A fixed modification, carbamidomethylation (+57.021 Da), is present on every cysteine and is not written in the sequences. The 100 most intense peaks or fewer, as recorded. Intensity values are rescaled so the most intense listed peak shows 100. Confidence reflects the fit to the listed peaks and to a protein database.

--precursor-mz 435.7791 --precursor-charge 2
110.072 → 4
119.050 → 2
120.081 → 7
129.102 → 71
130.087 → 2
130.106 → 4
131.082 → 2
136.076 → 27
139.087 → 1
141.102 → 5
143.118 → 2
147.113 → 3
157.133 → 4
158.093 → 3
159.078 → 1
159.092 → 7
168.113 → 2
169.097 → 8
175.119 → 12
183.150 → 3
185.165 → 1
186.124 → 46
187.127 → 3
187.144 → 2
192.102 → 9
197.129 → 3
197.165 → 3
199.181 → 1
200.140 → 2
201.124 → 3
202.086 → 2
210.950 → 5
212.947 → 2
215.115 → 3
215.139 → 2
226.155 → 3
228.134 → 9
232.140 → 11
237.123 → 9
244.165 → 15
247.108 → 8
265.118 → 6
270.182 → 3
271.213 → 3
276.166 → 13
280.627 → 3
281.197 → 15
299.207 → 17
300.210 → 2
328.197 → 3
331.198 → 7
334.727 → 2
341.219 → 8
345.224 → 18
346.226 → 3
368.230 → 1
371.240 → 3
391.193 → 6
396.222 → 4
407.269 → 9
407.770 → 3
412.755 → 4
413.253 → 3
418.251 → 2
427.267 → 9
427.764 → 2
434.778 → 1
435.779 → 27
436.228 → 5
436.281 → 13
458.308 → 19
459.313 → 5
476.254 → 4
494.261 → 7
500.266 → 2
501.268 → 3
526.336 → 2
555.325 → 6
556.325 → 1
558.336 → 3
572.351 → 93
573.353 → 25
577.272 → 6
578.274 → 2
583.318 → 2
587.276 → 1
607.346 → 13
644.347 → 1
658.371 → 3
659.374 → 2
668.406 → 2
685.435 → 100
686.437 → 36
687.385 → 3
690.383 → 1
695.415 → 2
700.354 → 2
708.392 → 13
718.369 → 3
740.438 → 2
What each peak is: y1 +R = 175.119 | y2 +G = 232.140 | y3 +I = 345.224 | y4 +L = 458.308 | y5 +N = 572.351 | y6 +I = 685.435 | y7^2 +K = 407.269 | b2 +GK = 186.124 | b3 +I = 299.207 | b5 +NL = 526.336 | y1-NH3 = 158.093 | y2-NH3 = 215.115 | y3-NH3 = 328.197 | y5-NH3 = 555.325 | y6-NH3 = 668.406 | b2-H2O = 168.113 | b2-NH3 = 169.097 | b3-H2O = 281.197 | b4-NH3 = 396.222 | a3 = 271.213 | p-NH3^2 = 427.267 | p^2 = 435.779 | int IN-CO = 200.140 | int IN = 228.134 | int INL = 341.219 | b2+i = 187.127 | b3+i = 300.210 | y3+i = 346.226 | y7^2+i = 407.770 | p-NH3^2+i = 427.764 | p^2+i = 436.281 | y4+i = 459.313 | y5-NH3+i = 556.325 | y5+i = 573.353 | y6+i = 686.437
Call: GKINLIGR [confident, 99%]
Mods: none
Elemental formula: C38H71N13O10
Calculated mass: 869.5447 Da
Mass error: -1.2 ppm
Share of listed intensity explained: 60%
Cleavages seen: 7 of 7
Taxon: Homo sapiens
Neutral mass: 869.544 Da
Residues the ladder does not order: none

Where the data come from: Species: Homo sapiens. Proteins were subjected to digestion with trypsin. Dissociation method: HCD.